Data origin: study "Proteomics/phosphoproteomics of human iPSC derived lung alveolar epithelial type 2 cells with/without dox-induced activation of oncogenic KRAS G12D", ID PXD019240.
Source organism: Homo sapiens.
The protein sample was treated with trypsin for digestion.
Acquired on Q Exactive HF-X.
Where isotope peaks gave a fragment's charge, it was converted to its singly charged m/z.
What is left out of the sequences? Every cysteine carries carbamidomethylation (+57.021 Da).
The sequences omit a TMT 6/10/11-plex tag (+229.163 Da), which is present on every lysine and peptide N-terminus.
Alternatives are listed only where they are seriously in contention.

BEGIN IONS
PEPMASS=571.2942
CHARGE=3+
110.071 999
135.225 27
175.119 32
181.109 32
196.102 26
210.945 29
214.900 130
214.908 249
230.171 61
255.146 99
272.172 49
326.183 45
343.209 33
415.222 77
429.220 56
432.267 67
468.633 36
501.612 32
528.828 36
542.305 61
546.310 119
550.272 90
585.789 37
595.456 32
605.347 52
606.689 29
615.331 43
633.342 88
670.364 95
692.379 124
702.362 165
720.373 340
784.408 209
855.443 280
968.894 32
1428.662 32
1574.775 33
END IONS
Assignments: 175.119 y(1), 272.172 y(2), 343.209 y(3), 542.305 y(5), 670.364 y(7), 784.408 y(8), 855.443 y(9), 432.267 b(2), 546.310 b(3), 633.342 b(4), 720.373 b(5), 429.220 b(6) 2+, 550.272 b(9) 2+, 585.789 b(10) 2+, 255.146 y(2)-NH3, 326.183 y(3)-NH3, 615.331 b(4)-H2O, 702.362 b(5)-H2O, 605.347 a(4), 692.379 a(5), 110.071 immonium H, 230.171 intact tag
Leading candidate: TTNSSHANGAAQAPR
How sure: 0.99
Theoretical neutral mass: 1710.8600 Da
Precursor mass error: +0.4 ppm
Intensity explained: 79%
Protein's organism: Homo sapiens
Observed mass: 1710.861 Da
Residues the ladder does not order: T1-T2, A11-Q12